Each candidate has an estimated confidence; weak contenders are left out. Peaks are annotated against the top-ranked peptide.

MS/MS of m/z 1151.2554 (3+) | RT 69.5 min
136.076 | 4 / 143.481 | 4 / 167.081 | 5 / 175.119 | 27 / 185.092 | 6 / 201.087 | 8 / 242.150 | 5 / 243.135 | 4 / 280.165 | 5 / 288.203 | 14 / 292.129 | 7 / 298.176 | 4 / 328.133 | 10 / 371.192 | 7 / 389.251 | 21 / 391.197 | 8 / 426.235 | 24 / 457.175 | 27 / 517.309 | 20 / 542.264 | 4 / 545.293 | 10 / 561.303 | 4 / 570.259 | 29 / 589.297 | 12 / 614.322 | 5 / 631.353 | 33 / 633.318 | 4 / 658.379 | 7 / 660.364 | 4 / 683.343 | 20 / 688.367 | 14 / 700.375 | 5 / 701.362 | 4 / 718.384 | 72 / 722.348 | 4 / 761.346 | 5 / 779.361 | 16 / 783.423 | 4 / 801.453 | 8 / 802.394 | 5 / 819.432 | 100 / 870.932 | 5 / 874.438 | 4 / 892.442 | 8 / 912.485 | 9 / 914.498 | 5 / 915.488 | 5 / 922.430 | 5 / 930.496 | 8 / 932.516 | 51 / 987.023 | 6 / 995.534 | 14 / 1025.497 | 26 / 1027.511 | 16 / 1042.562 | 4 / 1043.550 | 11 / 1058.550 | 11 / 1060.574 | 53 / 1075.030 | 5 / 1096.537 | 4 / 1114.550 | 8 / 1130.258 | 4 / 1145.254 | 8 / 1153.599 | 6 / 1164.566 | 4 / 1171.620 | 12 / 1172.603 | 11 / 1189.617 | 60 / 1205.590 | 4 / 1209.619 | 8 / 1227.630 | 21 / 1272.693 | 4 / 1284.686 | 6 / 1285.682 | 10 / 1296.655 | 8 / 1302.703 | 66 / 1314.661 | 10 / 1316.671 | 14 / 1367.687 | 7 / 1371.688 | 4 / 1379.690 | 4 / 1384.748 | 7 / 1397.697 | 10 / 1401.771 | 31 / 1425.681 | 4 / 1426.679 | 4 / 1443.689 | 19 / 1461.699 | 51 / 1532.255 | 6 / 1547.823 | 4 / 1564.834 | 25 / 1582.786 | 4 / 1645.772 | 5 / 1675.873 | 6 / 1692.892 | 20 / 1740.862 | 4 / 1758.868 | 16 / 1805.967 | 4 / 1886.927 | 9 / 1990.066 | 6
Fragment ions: 175.12 [y1], 288.20 [y2], 389.25 [y3], 517.31 [y4], 631.35 [y5], 718.38 [y6], 819.43 [y7], 932.52 [y8], 1060.57 [y9], 1189.62 [y10], 1302.70 [y11], 1401.77 [y12], 1564.83 [y13], 1692.89 [y14], 1805.97 [y15], 1990.07 [y17], 995.53 [y17++], 700.38 [b6], 1582.79 [b28++], 614.32 [y5-NH3], 701.36 [y6-NH3], 914.50 [y8-H2O], 915.49 [y8-NH3], 1042.56 [y9-H2O], 1043.55 [y9-NH3], 1284.69 [y11-H2O], 1285.68 [y11-NH3], 1384.75 [y12-NH3], 1675.87 [y14-NH3], 987.02 [y17-NH3++], 912.49 [b8-NH3], 1027.51 [b9-NH3], 1114.55 [b10-NH3], 1227.63 [b11-NH3], 1314.66 [b12-NH3], 1145.25 [parent-H2O+++], 167.08 [internal PS-H2O], 185.09 [internal PS], 201.09 [internal AE], 242.15 [internal IQ], 243.14 [internal EI], 280.17 [internal PSI-H2O], 292.13 [internal QY], 298.18 [internal PSI], 371.19 [internal LEQ], 391.20 [internal QYV], 426.24 [internal PSIQ], 589.30 [internal PSIQY], 688.37 [internal PSIQYV], 136.08 [imm. Y]
Interpretation: C[Carbamidomethyl]LAEILKTDSLSMPSIQYVLEQLTSNQTLR
Estimated probability: 90%
Formula: C149H251N39O50S2
Error: -8.5 ppm
Share of listed intensity explained: 66%
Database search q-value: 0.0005
Residues the ladder does not order: C1-L6, K7-M13, P14-S15

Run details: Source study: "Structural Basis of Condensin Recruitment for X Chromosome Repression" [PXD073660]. Species of origin: Caenorhabditis elegans. The study asks how the C. elegans dosage compensation condensin IDC is recruited to the X chromosomes and identifies SDC-3 as an adaptor binding the DPY-27 elbow. Purified recombinant condensin IDC subcomplexes and SDC-3 fragments were cross-linked with BS3 and analysed by cross-linking mass spectrometry to support cryo-EM structural modelling. Recombinant proteins cross-linked with 0.5 mM BS3, cross-linked bands excised from SDS-PAGE, in-gel trypsin digest; Vanquish Neo with 50 cm µPAC Neo column, 60 min gradient; Orbitrap Ascend DDA, stepped HCD. The proteins had been digested by trypsin. Mass spectrometer: Orbitrap Ascend.